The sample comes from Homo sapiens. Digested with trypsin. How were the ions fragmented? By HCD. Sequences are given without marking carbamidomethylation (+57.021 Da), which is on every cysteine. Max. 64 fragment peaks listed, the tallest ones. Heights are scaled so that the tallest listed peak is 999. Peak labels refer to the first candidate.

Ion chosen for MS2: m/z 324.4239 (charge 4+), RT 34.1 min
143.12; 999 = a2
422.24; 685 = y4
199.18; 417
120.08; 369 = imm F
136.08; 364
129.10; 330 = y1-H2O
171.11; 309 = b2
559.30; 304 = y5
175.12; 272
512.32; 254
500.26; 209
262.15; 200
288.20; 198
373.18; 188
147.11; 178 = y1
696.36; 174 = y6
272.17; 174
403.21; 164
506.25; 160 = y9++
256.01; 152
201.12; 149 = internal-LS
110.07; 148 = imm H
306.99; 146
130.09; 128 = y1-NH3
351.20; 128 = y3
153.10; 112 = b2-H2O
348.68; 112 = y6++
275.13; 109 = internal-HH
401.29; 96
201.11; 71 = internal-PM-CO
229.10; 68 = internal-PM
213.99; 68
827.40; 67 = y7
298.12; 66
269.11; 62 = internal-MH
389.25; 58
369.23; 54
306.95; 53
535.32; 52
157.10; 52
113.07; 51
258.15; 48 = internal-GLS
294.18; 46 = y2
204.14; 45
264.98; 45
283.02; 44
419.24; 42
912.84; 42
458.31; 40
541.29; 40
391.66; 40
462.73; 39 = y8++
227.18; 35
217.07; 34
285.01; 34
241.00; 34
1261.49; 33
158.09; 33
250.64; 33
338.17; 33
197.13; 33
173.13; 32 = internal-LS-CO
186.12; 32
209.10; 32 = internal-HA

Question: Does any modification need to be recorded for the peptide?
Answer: Nope.

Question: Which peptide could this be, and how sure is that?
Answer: LGLSPMHHAGFK (prob. 99%)

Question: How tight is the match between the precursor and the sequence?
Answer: The error is +1.0 ppm relative to the theoretical m/z of 324.4236.

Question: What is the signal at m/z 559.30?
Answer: The signal at m/z 559.30 is annotated y5: the last 5 residues (HAGFK), charge 1+.

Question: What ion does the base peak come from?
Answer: The signal at m/z 143.12 is annotated a2: the first 2 residues (LG), charge 1+, minus CO.